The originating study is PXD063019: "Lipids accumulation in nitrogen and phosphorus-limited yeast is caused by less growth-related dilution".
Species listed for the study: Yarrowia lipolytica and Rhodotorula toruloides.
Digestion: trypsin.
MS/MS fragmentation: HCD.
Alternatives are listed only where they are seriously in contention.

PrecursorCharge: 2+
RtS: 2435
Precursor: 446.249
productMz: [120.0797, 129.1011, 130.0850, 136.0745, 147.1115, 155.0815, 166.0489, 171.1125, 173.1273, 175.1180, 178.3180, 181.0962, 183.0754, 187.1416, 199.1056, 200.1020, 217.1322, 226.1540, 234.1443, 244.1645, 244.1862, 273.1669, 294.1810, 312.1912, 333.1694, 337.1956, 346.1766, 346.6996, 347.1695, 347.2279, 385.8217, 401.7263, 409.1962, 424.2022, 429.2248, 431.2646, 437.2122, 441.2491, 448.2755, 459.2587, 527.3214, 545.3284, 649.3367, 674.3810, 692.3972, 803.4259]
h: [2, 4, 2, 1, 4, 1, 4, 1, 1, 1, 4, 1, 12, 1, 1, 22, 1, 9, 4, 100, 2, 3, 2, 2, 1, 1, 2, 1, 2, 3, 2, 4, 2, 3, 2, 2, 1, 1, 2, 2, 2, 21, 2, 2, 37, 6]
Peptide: AQFPTISK (firm)
Molecular formula: C41H66N10O12
Calculated mass: 890.4862 Da
Backbone bonds with an ion: 6 of 7
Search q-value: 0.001
Precursor neutral mass: 890.483 Da
Stretches of unproven order: A1-Q2
Marked peaks: immonium F at 120.0797; y1-H2O at 129.1011; y1-NH3 at 130.0850; y1 at 147.1115; internal-PT-CO at 171.1125; internal-PT-H2O at 181.0962; b2-NH3 at 183.0754; internal-PT at 199.1056; b2 at 200.1020; y2 at 234.1443; y5²⁺ at 273.1669; internal-PTI-H2O at 294.1810; internal-PTI at 312.1912; internal-FPT at 346.1766; y6²⁺ at 346.6996; b3 at 347.1695; y3 at 347.2279; y7-H2O²⁺ at 401.7263; y4 at 448.2755; internal-FPTI at 459.2587; y5-H2O at 527.3214; y5 at 545.3284; y6-H2O at 674.3810; y6 at 692.3972; y7-NH3 at 803.4259